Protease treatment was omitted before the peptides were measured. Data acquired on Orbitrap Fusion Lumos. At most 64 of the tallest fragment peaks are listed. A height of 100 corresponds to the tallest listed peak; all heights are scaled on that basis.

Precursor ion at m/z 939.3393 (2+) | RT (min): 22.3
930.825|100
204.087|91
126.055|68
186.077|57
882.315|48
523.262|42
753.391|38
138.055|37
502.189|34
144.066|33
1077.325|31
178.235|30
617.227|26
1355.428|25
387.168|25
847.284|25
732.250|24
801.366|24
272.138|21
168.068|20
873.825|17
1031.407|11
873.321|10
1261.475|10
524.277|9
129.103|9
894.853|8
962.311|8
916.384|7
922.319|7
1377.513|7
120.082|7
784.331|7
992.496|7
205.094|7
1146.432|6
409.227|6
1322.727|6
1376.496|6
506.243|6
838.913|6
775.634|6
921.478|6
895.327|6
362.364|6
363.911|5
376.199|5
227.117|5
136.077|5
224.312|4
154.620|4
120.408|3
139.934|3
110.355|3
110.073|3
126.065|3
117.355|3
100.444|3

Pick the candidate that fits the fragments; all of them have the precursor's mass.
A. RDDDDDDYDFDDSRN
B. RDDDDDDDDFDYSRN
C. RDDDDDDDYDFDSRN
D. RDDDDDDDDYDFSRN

Choice D (RDDDDDDDDYDFSRN). The matched b and y ions number 12 for A, 16 for B, 14 for C and 18 for D.

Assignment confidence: almost certain, 99%
Peak annotations: precursor-NH3++ 930.825; y4 523.262; b4 502.189; b9 1077.325; b5 617.227; b11 1355.428; b3 387.168; b7 847.284; b6 732.250; y6 801.366; b2 272.138; b14++ iso1 873.825; y8 1031.407; b14++ 873.321; y10 1261.475; b8 962.311; y7 916.384; F immonium 120.082; y6-NH3 784.331; y9 1146.432; y11 1376.496; y4-NH3 506.243; y3 376.199; Y immonium 136.077